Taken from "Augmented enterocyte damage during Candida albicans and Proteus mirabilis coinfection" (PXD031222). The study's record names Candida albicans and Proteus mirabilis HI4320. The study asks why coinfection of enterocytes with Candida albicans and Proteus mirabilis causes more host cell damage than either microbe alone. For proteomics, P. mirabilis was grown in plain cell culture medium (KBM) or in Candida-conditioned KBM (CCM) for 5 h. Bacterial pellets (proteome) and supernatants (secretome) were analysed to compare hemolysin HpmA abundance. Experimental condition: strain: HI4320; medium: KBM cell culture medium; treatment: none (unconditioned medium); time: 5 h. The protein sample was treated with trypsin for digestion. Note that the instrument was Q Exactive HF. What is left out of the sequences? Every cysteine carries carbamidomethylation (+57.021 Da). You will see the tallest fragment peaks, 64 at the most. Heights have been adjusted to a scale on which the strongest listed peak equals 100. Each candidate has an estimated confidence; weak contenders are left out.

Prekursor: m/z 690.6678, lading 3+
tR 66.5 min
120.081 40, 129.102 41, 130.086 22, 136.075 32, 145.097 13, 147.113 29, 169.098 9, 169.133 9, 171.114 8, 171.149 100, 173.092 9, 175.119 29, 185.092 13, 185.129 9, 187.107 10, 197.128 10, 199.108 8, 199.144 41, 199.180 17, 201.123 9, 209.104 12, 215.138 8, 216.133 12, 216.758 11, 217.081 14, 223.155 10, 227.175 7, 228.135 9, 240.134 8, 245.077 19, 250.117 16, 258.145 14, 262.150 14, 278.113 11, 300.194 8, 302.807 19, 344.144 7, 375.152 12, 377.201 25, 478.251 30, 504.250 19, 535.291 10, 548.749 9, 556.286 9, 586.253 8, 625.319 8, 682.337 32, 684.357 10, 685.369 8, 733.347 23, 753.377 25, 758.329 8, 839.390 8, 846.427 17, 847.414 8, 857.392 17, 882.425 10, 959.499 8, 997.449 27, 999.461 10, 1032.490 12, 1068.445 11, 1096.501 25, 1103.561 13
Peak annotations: {"y1 +K": 147.113, "y3 +TE": 377.201, "y4 +T": 478.251, "y5 +F": 625.319, "y6 +G": 682.337, "y7 +A": 753.377, "y8 +E": 882.425, "y9 +D": 997.449, "y10 +V": 1096.501, "b2 +VV": 199.144, "b3 +T": 300.194, "y1-H2O": 129.102, "y1-NH3": 130.086, "y2-H2O": 258.145, "b10-H2O": 857.392, "a2": 171.149, "internal TA-CO": 145.097, "internal TA": 173.092, "internal VT": 201.123, "internal DE-CO": 217.081, "internal DE": 245.077, "internal VDE": 344.144, "internal TASD": 375.152, "F immonium": 120.081}
Suggested sequence: VVTASDSGGTVVDEAGFTTEK (0.99)
Modified residues: none
Chemical formula: C87H140N22O36
Calculated monoisotopic mass: 2068.9801 Da
Matched intensity: 55%
Bonds covered: 11 of 20
Protein match: Glutamate dehydrogenase (gdhA, B4F018)